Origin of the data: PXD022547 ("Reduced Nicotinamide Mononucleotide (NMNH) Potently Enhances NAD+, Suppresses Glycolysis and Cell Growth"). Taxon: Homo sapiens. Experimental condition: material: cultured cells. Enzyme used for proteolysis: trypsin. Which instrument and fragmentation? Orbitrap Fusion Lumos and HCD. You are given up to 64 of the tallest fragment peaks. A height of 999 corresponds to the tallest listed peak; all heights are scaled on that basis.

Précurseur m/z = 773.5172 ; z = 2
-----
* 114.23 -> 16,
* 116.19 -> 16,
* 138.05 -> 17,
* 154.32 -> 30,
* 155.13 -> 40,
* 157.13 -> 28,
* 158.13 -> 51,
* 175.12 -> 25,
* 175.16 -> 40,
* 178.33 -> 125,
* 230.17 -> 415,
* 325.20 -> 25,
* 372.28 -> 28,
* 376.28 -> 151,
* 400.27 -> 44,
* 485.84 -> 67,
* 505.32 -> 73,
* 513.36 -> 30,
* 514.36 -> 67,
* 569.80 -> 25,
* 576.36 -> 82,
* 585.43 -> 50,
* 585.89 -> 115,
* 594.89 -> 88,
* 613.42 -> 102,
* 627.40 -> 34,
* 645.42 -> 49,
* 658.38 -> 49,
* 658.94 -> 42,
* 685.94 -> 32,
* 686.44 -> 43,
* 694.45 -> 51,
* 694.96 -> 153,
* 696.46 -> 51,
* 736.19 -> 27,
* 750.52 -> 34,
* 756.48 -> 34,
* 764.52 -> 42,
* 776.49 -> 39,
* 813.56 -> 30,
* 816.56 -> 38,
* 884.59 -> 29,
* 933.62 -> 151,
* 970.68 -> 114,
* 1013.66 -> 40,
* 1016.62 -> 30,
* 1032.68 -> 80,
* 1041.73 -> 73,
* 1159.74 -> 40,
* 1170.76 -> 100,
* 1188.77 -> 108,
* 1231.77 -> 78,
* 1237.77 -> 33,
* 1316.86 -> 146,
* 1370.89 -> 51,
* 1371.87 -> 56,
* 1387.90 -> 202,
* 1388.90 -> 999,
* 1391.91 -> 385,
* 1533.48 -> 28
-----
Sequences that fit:
1) [+229.1629]-KGVVK[+229.1629]AEK[+229.1629], probability 70%
2) K[+229.1629]GVVK[+229.1629]AEK[+229.1629], probability 15%
Too few site-determining ions to place the modification firmly.
Peak annotations (top candidate): 376.28 (y1), 505.32 (y2), 576.36 (y3), 933.62 (y4), 1032.68 (y5), 1188.77 (y7), 594.89 (y7^2), 514.36 (b3), 613.42 (b4), 970.68 (b5), 485.84 (b5^2), 1041.73 (b6), 1170.76 (b7), 585.89 (b7^2), 585.43 (a4), 764.52 (prec-H2O^2), 230.17 (intact tag)